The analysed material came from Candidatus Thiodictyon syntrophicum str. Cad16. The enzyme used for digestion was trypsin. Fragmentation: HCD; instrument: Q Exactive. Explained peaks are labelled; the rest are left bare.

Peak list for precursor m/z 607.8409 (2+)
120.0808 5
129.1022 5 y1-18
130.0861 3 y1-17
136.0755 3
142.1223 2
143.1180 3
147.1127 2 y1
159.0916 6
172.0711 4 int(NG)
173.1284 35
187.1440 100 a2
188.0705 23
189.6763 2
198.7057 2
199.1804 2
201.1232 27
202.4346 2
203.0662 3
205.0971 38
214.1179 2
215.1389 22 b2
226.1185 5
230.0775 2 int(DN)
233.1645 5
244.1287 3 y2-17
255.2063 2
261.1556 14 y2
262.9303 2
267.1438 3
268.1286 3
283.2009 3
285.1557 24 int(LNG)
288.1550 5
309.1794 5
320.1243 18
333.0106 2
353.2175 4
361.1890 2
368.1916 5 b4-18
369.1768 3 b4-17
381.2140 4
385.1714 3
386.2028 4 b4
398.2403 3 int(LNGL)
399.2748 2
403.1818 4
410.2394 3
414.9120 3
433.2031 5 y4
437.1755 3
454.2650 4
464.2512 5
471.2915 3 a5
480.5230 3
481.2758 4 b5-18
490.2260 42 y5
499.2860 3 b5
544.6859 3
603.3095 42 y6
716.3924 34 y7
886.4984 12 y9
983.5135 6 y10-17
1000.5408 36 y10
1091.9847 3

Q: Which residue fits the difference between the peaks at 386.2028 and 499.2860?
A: The observed gap, 113.0832, agrees with the residue mass of leucine or isoleucine (L/I), 113.0841.

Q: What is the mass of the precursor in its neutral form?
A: Mass (neutral) 1213.667 Da, computed as (m/z − 1.00728) × 2.

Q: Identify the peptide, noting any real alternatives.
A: TLNGLIIGGDNK
Certainty: 0.99

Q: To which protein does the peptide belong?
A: Uncharacterized protein (THSYN_18790, A0A2K8UI80), residues 93 to 104.

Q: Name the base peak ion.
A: Peak at m/z 187.1440, assigned a2: the first 2 residues (TL), charge 1+, minus CO.

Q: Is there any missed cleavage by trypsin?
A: No missed sites.